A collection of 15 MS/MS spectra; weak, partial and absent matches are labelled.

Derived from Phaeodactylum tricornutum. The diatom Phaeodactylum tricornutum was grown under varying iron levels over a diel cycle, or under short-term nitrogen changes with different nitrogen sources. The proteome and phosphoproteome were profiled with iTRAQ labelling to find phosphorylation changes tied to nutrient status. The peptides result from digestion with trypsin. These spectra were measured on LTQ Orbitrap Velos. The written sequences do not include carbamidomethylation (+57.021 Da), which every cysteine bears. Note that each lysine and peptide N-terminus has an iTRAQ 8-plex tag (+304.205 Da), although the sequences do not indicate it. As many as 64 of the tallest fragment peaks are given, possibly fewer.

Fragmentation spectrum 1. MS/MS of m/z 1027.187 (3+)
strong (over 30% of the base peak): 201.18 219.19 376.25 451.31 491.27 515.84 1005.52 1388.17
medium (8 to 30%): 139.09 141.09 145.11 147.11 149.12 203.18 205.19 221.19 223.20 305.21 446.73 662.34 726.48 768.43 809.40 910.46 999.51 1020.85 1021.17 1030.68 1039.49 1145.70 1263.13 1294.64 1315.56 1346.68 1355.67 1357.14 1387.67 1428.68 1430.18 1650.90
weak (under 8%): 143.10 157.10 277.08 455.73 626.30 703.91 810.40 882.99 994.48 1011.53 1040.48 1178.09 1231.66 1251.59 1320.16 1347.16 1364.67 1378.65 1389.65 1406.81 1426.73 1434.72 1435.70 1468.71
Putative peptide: ADGNFTEM[Oxidation]EIDENFDFKK with an M+1 precursor
Estimated probability: 99%
Runners-up: none
Formula: C115[13C]21H208N31[15N]3O44S; Residues whose order the peaks leave open: G3-N4, M8-E9, N13-F14, F16-K17
Annotation: 305.21 [intact tag] | 376.25 [b1] | 451.31 [y1] | 491.27 [b2] | 515.84 [y3(2+)] | 662.34 [b4] | 703.91 [y6(2+)] | 768.43 [y7(2+)] | 809.40 [b5] | 910.46 [b6] | 1005.52 [precursor-64(3+)] | 1011.53 [y11-18(2+)] | 1020.85 [precursor-18(3+)] | 1021.17 [precursor-17(3+)] | 1030.68 [y3] | 1039.49 [b7] | 1145.70 [y4] | 1294.64 [y16(2+)] | 1315.56 [b9] | 1406.81 [y6] | 1650.90 [y8]

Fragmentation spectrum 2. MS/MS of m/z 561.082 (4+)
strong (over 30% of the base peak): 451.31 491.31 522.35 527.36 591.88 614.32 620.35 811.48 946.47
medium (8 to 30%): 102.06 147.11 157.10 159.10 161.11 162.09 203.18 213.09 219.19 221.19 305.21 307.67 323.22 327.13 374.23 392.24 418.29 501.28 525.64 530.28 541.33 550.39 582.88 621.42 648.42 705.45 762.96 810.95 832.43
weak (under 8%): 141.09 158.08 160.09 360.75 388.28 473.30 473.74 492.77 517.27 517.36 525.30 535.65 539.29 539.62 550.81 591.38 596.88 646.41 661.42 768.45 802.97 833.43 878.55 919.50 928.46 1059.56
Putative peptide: SVEPDNIEKVAK
Estimated probability: 99%
Runners-up: none
Formula: C78[13C]21H169N24[15N]3O30; Residues whose order the peaks leave open: none
Annotation: 102.06 [imm. E] | 213.09 [PD internal] | 305.21 [intact tag] | 327.13 [PDN internal] | 392.24 [b1] | 451.31 [y1] | 473.30 [b2-18] | 491.31 [b2] | 522.35 [y2] | 527.36 [y4(2+)] | 541.33 [y9(3+)] | 582.88 [y5-18(2+)] | 591.88 [y5(2+)] | 620.35 [b3] | 621.42 [y3] | 648.42 [y6(2+)] | 661.42 [EKV internal] | 705.45 [y7(2+)] | 762.96 [y8(2+)] | 802.97 [y9-17(2+)] | 810.95 [b9(2+)] | 811.48 [y9(2+)] | 832.43 [b5] | 928.46 [b6-18] | 946.47 [b6] | 1059.56 [b7]

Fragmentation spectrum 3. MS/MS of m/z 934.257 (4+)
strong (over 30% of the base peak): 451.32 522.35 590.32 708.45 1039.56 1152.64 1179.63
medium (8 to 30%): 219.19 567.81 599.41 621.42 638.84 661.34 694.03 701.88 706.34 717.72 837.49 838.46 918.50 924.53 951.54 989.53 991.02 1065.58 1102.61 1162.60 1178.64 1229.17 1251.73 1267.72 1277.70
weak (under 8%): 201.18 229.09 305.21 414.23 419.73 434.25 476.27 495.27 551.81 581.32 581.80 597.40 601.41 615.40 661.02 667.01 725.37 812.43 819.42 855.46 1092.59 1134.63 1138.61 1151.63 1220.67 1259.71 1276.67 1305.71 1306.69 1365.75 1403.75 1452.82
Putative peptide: EFSGLLNNPPPGLDELVALSNVLDSESVAK with an M+1 precursor
Estimated probability: 98%
Runners-up: none
Formula: C152[13C]14H270N40[15N]2O54; Residues whose order the peaks leave open: S3-G4, P10-S20, N21-V22
Annotation: 229.09 [NN internal] | 305.21 [intact tag] | 414.23 [LSNV internal] | 434.25 [b1] | 451.32 [y1] | 522.35 [y2] | 581.32 [b2] | 621.42 [y3] | 708.45 [y4] | 725.37 [b4] | 837.49 [y5] | 838.46 [b5] | 924.53 [y6] | 951.54 [b6] | 1039.56 [y7] | 1065.58 [b7] | 1134.63 [y8-18] | 1151.63 [a8] | 1152.64 [y8] | 1162.60 [b8-17] | 1179.63 [b8] | 1229.17 [y21(2+)] | 1276.67 [b9] | 1277.70 [y22(2+)] | 1365.75 [y10]

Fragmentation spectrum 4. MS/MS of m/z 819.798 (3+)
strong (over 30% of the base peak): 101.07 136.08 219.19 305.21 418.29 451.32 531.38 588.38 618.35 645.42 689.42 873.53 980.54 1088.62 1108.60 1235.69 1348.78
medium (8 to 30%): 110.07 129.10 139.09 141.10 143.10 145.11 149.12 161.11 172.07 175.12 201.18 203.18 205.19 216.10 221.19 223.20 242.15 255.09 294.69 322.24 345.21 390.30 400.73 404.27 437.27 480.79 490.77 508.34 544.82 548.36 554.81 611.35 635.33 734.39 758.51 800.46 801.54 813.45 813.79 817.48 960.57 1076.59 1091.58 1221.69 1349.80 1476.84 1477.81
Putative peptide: ILNLDSQFLQYQTHK with an M+1 precursor
Estimated probability: 99%
Runners-up: none
Formula: C98[13C]14H178N28[15N]2O31; Residues whose order the peaks leave open: none
Annotation: 101.07 [imm. Q] | 110.07 [imm. H] | 136.08 [imm. Y] | 216.10 [SQ internal] | 242.15 [LQ internal] | 294.69 [y2(2+)] | 305.21 [intact tag] | 345.21 [y3(2+)] | 390.30 [a1] | 400.73 [y4-17(2+)] | 418.29 [b1] | 451.32 [y1] | 490.77 [y5(2+)] | 531.38 [b2] | 554.81 [y6(2+)] | 588.38 [y2] | 611.35 [y7(2+)] | 645.42 [b3] | 689.42 [y3] | 758.51 [b4] | 800.46 [y4-17] | 813.45 [precursor-18(3+)] | 813.79 [precursor-17(3+)] | 817.48 [y4] | 873.53 [b5] | 960.57 [b6] | 980.54 [y5] | 1088.62 [b7] | 1091.58 [y6-17] | 1108.60 [y6] | 1221.69 [y7] | 1235.69 [b8] | 1348.78 [b9] | 1476.84 [b10]

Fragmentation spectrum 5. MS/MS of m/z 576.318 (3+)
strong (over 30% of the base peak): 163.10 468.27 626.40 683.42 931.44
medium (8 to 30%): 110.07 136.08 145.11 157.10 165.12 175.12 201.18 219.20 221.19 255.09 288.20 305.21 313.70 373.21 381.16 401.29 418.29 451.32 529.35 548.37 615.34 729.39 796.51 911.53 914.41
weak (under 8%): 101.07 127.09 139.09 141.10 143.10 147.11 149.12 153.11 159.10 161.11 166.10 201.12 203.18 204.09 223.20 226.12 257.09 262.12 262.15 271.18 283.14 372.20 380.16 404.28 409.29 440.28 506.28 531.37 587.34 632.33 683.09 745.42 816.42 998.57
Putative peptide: YFNSDIGPQILR
Estimated probability: 99%
Runners-up: none
Formula: C72[13C]7H123N20[15N]O22; Residues whose order the peaks leave open: none
Annotation: 101.07 [imm. Q] | 136.08 [imm. Y] | 175.12 [y1] | 226.12 [PQ internal] | 262.12 [FN internal] | 271.18 [y2-17] | 288.20 [y2] | 313.70 [y5(2+)] | 401.29 [y3] | 440.28 [a1] | 468.27 [b1] | 529.35 [y4] | 587.34 [a2] | 615.34 [b2] | 626.40 [y5] | 683.42 [y6] | 729.39 [b3] | 796.51 [y7] | 816.42 [b4] | 911.53 [y8] | 914.41 [b5-17] | 931.44 [b5] | 998.57 [y9]

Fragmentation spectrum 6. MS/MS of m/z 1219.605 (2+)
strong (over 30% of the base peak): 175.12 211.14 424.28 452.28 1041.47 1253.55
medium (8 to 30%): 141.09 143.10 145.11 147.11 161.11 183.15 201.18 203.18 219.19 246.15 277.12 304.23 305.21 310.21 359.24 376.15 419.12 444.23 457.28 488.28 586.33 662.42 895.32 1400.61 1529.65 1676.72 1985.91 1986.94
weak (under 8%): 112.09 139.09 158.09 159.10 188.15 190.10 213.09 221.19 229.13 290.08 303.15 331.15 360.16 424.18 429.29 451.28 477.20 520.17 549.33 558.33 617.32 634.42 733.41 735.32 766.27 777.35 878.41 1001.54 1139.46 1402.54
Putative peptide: FPLVFEFPDYTCEELAR with an M+1 precursor
Estimated probability: 99%
Runners-up: none
Formula: C107[13C]7H165N24[15N]O32S; Residues whose order the peaks leave open: P8-D9
Annotation: 112.09 [imm. R-17] | 158.09 [y1-17] | 175.12 [y1] | 183.15 [PL-28 internal] | 211.14 [PL internal] | 213.09 [PD internal] | 229.13 [y2-17] | 246.15 [y2] | 277.12 [FE internal] | 305.21 [intact tag] | 310.21 [PLV internal] | 359.24 [y3] | 360.16 [FPD internal] | 419.12 [CEE internal] | 424.28 [a1] | 452.28 [b1] | 457.28 [PLVF internal] | 477.20 [PDYT internal] | 488.28 [y4] | 520.17 [TCEE internal] | 549.33 [b2] | 586.33 [PLVFE internal] | 617.32 [y5] | 634.42 [a3] | 662.42 [b3] | 766.27 [PDYTCE internal] | 777.35 [y6] | 878.41 [y7] | 1041.47 [y8] | 1139.46 [y9-17] | 1253.55 [y10] | 1400.61 [y11] | 1529.65 [y12] | 1676.72 [y13] | 1985.91 [y16]

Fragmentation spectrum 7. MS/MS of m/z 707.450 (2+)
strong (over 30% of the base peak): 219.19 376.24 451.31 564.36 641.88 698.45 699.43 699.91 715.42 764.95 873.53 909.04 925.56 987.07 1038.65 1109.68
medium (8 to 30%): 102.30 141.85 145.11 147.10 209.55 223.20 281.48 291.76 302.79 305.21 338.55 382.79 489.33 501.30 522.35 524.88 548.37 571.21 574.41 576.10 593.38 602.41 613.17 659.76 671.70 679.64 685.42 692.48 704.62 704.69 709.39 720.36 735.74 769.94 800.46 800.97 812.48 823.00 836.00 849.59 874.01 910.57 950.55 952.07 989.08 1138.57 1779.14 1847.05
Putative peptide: AILFTP[Oxidation]K
Estimated probability: 55%
Runners-up: none
Annotation: 305.21 [intact tag] | 376.24 [b1] | 451.31 [y1] | 489.33 [b2] | 564.36 [y2] | 574.41 [a3] | 602.41 [b3] | 698.45 [precursor-18(2+)] | 812.48 [y4] | 925.56 [y5] | 1038.65 [y6]

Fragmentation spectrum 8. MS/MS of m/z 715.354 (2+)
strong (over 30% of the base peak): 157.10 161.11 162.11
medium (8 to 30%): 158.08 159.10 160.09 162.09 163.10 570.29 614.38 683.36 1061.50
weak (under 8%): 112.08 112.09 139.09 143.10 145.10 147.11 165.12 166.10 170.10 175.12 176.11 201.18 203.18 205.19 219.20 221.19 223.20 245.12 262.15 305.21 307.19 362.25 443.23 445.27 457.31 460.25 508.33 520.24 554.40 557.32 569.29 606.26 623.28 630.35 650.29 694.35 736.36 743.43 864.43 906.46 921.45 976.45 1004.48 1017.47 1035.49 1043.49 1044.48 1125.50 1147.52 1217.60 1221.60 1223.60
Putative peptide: GM[Oxidation]GQIM[Dioxidation]PTSR
Estimated probability: 40%
Runners-up: none
Annotation: 112.09 [imm. R-17] | 175.12 [y1] | 245.12 [y2-17] | 262.15 [y2] | 443.23 [y4-17] | 445.27 [b2-64] | 460.25 [y4] | 606.26 [y5-17] | 623.28 [y5] | 683.36 [precursor-64(2+)] | 694.35 [b4] | 736.36 [y6] | 864.43 [y7] | 921.45 [y8] | 1004.48 [y9-64]

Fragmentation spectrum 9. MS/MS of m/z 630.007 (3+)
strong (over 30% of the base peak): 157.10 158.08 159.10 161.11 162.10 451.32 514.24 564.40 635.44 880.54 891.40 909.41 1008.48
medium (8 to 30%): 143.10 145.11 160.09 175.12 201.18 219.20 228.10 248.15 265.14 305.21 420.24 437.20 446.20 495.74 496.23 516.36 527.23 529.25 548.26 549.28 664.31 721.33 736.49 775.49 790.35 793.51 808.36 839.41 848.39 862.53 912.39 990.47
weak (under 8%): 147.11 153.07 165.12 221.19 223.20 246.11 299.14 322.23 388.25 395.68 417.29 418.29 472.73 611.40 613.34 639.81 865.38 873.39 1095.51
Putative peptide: N[Deamidated]EDGSTVSGTALK
Estimated probability: 99%
Runners-up: none
Formula: C65[13C]14H134N20[15N]2O30; Residues whose order the peaks leave open: none
Annotation: 228.10 [GST-18 internal] | 246.11 [GST internal] | 305.21 [intact tag] | 388.25 [y5-18(2+)] | 420.24 [b1] | 451.32 [y1] | 549.28 [b2] | 564.40 [y2] | 635.44 [y3] | 664.31 [b3] | 721.33 [b4] | 736.49 [y4] | 775.49 [y5-18] | 790.35 [b5-18] | 793.51 [y5] | 808.36 [b5] | 862.53 [y6-18] | 880.54 [y6] | 891.40 [b6-18] | 909.41 [b6] | 990.47 [b7-18] | 1008.48 [b7] | 1095.51 [b8]

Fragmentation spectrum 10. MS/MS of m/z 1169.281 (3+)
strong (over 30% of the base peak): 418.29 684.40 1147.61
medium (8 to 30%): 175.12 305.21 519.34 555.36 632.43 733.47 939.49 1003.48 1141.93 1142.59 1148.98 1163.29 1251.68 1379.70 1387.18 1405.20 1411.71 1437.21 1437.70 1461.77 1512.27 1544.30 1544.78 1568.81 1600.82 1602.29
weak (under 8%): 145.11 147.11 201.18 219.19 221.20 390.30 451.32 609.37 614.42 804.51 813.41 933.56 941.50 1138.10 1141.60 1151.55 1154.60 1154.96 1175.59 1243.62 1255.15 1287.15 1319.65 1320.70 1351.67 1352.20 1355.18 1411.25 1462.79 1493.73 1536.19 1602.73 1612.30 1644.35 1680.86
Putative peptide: none found

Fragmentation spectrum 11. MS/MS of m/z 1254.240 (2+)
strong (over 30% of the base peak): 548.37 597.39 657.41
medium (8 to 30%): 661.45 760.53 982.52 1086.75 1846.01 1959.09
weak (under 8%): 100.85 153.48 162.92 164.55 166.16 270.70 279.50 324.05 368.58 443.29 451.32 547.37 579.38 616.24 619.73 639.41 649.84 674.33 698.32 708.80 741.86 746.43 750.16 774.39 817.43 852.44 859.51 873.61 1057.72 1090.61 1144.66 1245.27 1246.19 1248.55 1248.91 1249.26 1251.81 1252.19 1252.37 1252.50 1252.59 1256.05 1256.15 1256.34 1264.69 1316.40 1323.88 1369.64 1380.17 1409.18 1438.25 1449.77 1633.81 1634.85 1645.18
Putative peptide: EQLAIQEFADALLVIPK with an M+1 precursor
Estimated probability: 99%
Runners-up: none
Formula: C102[13C]14H192N26[15N]2O32; Residues whose order the peaks leave open: E1-A4, Q6-D10, A11-L12
Annotation: 451.32 [y1] | 548.37 [y2] | 661.45 [y3] | 746.43 [b4] | 760.53 [y4] | 859.51 [b5] | 873.61 [y5] | 1057.72 [y7] | 1449.77 [b10] | 1846.01 [b14] | 1959.09 [b15]

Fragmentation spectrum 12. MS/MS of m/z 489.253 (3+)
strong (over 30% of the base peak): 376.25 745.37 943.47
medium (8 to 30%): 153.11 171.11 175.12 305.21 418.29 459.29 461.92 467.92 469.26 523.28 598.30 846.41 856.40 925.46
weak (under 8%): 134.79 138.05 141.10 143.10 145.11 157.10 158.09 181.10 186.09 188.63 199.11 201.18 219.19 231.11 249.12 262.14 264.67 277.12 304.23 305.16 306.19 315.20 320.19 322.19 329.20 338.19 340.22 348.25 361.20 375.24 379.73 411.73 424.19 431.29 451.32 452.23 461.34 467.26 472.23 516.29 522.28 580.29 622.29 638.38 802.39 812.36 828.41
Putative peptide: AM[Oxidation]PTFQ[Deamidated]FFR
Estimated probability: 99%
Runners-up: none
Formula: C62[13C]7H100N15[15N]O17S; Residues whose order the peaks leave open: none
Annotation: 158.09 [y1-17] | 171.11 [PT-28 internal] | 175.12 [y1] | 181.10 [PT-18 internal] | 199.11 [PT internal] | 231.11 [TF-18 internal] | 249.12 [TF internal] | 277.12 [FQ[Deamidated] internal] | 305.16 [y2-17] | 322.19 [y2] | 348.25 [a1] | 376.25 [b1] | 424.19 [FQ[Deamidated]F internal] | 452.23 [y3-17] | 459.29 [b2-64] | 467.92 [precursor-64(3+)] | 469.26 [y3] | 472.23 [y7(2+)] | 523.28 [b2] | 580.29 [y4-18] | 598.30 [y4] | 622.29 [PTFQ[Deamidated]F internal] | 745.37 [y5] | 828.41 [y6-18] | 846.41 [y6] | 925.46 [y7-18] | 943.47 [y7]

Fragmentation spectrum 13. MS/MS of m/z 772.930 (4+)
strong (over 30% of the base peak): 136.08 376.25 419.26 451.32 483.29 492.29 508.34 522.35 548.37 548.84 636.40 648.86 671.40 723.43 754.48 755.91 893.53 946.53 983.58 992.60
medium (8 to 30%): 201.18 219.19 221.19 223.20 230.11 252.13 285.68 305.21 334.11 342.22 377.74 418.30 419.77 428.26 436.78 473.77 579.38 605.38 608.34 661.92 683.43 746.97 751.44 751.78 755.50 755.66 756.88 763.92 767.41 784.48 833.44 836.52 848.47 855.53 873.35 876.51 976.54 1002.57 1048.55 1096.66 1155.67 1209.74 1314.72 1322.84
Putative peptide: APPLATQLLIADM[Oxidation]YNYVGLSNAK with an M+1 precursor
Estimated probability: 90%
Runners-up: APPLATQLLIADM[Oxidation]YN[Deamidated]YVGLSNAK (prob. 5%)
Either deamidation, or the instrument picked a heavier isotope.
Formula: C126[13C]14H227N33[15N]2O40S; Residues whose order the peaks leave open: P2-L4, A11-N15
Annotation (best match): 136.08 [imm. Y] | 230.11 [TQ internal] | 305.21 [intact tag] | 334.11 [ADM[Oxidation] internal] | 376.25 [b1] | 451.32 [y1] | 522.35 [y2] | 608.34 [PPLATQ internal] | 636.40 [y3] | 683.43 [b4] | 723.43 [y4] | 754.48 [b5] | 836.52 [y5] | 855.53 [b6] | 876.51 [y6-17] | 893.53 [y6] | 983.58 [b7] | 992.60 [y7] | 1096.66 [b8] | 1155.67 [y8] | 1209.74 [b9] | 1322.84 [b10]

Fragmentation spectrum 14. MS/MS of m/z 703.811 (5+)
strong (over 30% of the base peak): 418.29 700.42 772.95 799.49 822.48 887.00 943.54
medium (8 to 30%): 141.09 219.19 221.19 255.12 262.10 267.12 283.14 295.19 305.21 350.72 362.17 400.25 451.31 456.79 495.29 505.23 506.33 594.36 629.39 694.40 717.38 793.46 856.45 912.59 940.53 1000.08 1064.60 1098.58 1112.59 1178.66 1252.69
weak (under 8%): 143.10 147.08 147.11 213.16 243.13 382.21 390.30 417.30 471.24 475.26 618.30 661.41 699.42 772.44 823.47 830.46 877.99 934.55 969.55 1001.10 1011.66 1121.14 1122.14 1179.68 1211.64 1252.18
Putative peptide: IPGGAVLVFDLELLEVKGDFVKDQ with an M+1 precursor
Estimated probability: 99%
Runners-up: none
Formula: C142[13C]21H265N36[15N]3O45; Residues whose order the peaks leave open: P2-G4, V8-F9, G18-D19
Annotation: 147.08 [y1] | 213.16 [VL internal] | 243.13 [LE internal] | 262.10 [y2] | 283.14 [PGGA internal] | 305.21 [intact tag] | 362.17 [VFD internal] | 382.21 [PGGAV internal] | 390.30 [a1] | 418.29 [b1] | 471.24 [DLEL internal] | 475.26 [LVFD internal] | 495.29 [PGGAVL internal] | 629.39 [b4] | 661.41 [EVK internal] | 694.40 [y3] | 700.42 [b5] | 772.95 [y8(2+)] | 793.46 [y4] | 799.49 [b6] | 822.48 [y9(2+)] | 877.99 [y10-18(2+)] | 887.00 [y10(2+)] | 912.59 [b7] | 940.53 [y5] | 943.54 [y11(2+)] | 1000.08 [y12(2+)] | 1064.60 [y13(2+)] | 1112.59 [y7] | 1121.14 [y14(2+)] | 1178.66 [y15(2+)]

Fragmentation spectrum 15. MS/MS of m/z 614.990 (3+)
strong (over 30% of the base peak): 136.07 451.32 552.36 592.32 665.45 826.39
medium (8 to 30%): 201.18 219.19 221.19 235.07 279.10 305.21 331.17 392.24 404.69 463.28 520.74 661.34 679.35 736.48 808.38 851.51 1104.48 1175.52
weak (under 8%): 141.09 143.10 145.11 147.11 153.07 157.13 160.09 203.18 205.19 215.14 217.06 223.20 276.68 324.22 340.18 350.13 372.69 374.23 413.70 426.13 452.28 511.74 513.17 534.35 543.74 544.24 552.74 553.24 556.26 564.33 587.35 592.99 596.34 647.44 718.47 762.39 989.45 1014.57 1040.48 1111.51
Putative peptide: SAESM[Oxidation]YDALTK with an M+3 precursor
Estimated probability: 99%
Runners-up: none
Formula: C65[13C]14H130N18[15N]2O27S; Residues whose order the peaks leave open: none
Annotation: 136.07 [imm. Y] | 215.14 [LT internal] | 217.06 [SM[Oxidation]-18 internal] | 235.07 [SM[Oxidation] internal] | 276.68 [y2(2+)] | 279.10 [YD internal] | 305.21 [intact tag] | 324.22 [y3-18(2+)] | 350.13 [YDA internal] | 392.24 [b1] | 426.13 [M[Oxidation]YD internal] | 451.32 [y1] | 463.28 [b2] | 534.35 [y2-18] | 552.36 [y2] | 564.33 [a3] | 592.32 [b3] | 647.44 [y3-18] | 661.34 [b4-18] | 665.45 [y3] | 679.35 [b4] | 718.47 [y4-18] | 736.48 [y4] | 762.39 [b5-64] | 808.38 [b5-18] | 826.39 [b5] | 851.51 [y5] | 989.45 [b6] | 1014.57 [y6] | 1040.48 [b7-64] | 1104.48 [b7] | 1111.51 [b8-64] | 1175.52 [b8]